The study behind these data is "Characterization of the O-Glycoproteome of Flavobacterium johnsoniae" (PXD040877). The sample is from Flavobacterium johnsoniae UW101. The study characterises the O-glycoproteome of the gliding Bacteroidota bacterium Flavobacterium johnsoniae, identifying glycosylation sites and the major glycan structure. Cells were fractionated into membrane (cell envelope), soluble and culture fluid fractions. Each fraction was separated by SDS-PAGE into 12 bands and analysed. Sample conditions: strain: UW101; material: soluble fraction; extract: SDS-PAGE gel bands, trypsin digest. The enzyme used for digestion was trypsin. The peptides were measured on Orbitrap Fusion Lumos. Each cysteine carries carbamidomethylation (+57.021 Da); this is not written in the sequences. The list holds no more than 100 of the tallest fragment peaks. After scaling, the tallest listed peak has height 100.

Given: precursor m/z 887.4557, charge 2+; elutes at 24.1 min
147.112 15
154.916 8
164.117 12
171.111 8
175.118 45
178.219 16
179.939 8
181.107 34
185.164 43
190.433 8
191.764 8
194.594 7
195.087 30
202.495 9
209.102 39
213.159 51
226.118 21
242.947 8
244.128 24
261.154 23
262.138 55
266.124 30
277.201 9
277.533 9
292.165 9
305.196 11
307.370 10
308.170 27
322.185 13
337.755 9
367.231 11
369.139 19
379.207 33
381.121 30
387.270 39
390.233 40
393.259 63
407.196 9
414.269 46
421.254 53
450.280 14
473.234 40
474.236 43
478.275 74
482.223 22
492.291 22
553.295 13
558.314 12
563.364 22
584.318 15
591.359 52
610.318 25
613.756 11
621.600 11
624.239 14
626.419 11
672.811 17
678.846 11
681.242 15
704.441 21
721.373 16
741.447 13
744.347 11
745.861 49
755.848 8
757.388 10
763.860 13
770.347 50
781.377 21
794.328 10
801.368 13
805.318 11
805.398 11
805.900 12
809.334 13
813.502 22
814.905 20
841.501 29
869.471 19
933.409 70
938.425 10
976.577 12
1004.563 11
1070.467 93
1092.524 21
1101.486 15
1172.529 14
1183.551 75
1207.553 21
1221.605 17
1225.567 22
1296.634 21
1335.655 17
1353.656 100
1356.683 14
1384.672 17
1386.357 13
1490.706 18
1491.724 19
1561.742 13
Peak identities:
147.112  y1 +K
262.138  y2 +D
390.233  y3 +K
553.295  y4 +Y
610.318  y5 +G
770.347  y6 +C
933.409  y7 +Y
1070.467  y8 +H
1183.551  y9 +L
1296.634  y10 +I
1353.656  y11 +G
1490.706  y12 +H
745.861  y12 2+
1561.742  y13 +A
781.377  y13 2+
213.159  b2 +VL
421.254  b4 +AH
478.275  b5 +G
591.359  b6 +I
704.441  b7 +L
841.501  b8 +H
1004.563  b9 +Y
1221.605  b11 +CG
1384.672  b12 +Y
244.128  y2-H2O
1335.655  y11-H2O
805.398  b14-H2O 2+
185.164  a2
393.259  a4
450.280  a5
563.364  a6
813.502  a8
1356.683  a12
171.111  internal GI
181.107  internal AH-CO
195.087  internal HG
209.102  internal AH
266.124  internal AHG
292.165  internal YK
308.170  internal HGI
322.185  internal LAH
379.207  internal LAHG
381.121  internal YCG
805.900  b14-H2O 2+ isotope
Proposed sequence: VLAHGILHYCGYKDK
Conf.: confident
Close rivals: n/a
Monoisotopic mass: 1772.9032 Da | Precursor error: -3.6 ppm | Cleavages seen: 13 of 14 | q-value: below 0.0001 | Protein: Endoribonuclease YbeY (ybeY, A5FL87) | Position in protein: 102-116 | Neutral mass: 1772.897 Da